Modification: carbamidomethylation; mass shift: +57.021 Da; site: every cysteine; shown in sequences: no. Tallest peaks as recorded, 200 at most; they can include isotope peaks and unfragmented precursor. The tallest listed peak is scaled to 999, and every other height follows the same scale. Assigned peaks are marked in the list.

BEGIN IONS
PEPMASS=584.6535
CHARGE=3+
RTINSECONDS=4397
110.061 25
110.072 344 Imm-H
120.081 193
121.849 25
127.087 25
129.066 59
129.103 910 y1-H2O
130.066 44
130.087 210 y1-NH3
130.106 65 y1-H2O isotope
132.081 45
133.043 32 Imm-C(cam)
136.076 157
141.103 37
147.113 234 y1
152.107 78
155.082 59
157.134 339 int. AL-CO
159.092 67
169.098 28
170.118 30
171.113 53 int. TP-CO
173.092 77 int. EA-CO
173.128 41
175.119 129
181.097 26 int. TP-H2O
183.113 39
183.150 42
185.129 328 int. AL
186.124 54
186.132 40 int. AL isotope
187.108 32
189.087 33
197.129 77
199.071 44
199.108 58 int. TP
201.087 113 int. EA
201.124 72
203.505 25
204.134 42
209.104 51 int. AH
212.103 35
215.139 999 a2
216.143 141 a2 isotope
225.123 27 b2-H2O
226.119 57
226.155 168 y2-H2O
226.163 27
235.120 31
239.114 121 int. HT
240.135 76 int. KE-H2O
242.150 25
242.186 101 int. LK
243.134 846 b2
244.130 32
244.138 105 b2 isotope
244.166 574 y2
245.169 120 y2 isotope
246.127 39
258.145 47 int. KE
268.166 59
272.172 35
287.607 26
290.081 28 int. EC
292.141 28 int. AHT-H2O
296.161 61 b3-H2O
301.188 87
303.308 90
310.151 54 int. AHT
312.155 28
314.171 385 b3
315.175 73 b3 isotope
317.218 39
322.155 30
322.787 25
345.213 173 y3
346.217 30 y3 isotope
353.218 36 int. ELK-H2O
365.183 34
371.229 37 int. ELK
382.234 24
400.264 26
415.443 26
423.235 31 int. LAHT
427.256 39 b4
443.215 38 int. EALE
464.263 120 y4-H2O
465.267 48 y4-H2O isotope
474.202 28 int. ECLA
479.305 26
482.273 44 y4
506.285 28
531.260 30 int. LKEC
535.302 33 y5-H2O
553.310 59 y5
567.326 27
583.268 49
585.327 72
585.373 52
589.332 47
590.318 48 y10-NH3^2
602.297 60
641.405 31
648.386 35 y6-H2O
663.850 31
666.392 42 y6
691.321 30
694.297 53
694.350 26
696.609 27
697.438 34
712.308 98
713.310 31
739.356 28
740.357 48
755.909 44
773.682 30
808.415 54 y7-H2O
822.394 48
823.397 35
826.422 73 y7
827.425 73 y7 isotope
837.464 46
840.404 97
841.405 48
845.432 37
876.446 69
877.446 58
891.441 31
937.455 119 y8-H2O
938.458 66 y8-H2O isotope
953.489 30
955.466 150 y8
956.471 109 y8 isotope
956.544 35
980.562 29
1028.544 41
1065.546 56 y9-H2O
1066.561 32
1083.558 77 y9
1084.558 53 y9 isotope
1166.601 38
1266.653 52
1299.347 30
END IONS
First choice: LEALELKECLAHTPK
Reliability: 99%
PTMs: only the fixed ones
Chemical formula: C77H130N20O24S
Calculated monoisotopic mass: 1750.9288 Da
Matched intensity: 69%
Protein: Glutathione S-transferase omega-1 (Gsto1, O09131)
Position in protein: 183-197
Taxon: Mus musculus
Measured neutral mass: 1750.939 Da
Stretches of unproven order: L1-E2, E5-L6

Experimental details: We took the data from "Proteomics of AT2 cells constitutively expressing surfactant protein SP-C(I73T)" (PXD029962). The origin of the sample is Mus musculus. Conditions of this sample: strain: C57BL/6J; material: isolated lung alveolar type 2 cells; genotype: wild type (WT/CreERT). Peptides were produced with trypsin as the protease. Acquired on Q Exactive HF with HCD.